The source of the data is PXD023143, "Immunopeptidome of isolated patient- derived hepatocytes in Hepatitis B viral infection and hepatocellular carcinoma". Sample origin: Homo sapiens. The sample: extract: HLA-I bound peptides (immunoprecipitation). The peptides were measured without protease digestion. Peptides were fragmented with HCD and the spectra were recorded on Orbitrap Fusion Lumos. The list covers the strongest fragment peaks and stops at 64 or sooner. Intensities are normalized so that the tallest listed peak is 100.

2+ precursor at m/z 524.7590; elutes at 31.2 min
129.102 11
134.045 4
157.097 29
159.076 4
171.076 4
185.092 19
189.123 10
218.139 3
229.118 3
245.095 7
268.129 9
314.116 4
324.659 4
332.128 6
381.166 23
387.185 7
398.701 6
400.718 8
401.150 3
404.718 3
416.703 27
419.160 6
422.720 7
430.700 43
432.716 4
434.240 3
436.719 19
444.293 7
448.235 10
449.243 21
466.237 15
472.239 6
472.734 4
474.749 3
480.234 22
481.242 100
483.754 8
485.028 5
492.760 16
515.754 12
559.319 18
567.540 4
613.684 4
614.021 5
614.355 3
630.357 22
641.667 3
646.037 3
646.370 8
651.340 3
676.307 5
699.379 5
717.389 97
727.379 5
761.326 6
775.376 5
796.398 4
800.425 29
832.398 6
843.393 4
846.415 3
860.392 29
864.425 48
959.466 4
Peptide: SPM[Oxidation]SADRVVA
ID confidence: secure, 99%
Molecular formula: C42H73N13O16S
Calculated monoisotopic mass: 1047.5019 Da
Intensity explained: 76%
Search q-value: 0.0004
Order not fixed by the main ion series: none
Annotation: 157.097 (a2); 159.076 (SA internal); 185.092 (b2); 189.123 (y2); 245.095 (PM[Oxidation] internal); 268.129 (b3-CH4SO); 314.116 (b3-H2O); 332.128 (b3); 381.166 (b7++); 400.718 (y8-CH4SO++); 401.150 (b4-H2O); 419.160 (b4); 430.700 (b8++); 432.716 (y8++); 444.293 (y4); 449.243 (y9-CH4SO++); 472.239 (y9-H2O++); 480.234 (b9++); 481.242 (y9++); 492.760 (precursor-CH4SO++); 515.754 (precursor-H2O++); 559.319 (y5); 630.357 (y6); 699.379 (y7-H2O); 717.389 (y7); 761.326 (b7); 796.398 (b8-CH4SO); 800.425 (y8-CH4SO); 832.398 (a8); 846.415 (y8-H2O); 860.392 (b8); 864.425 (y8); 959.466 (b9)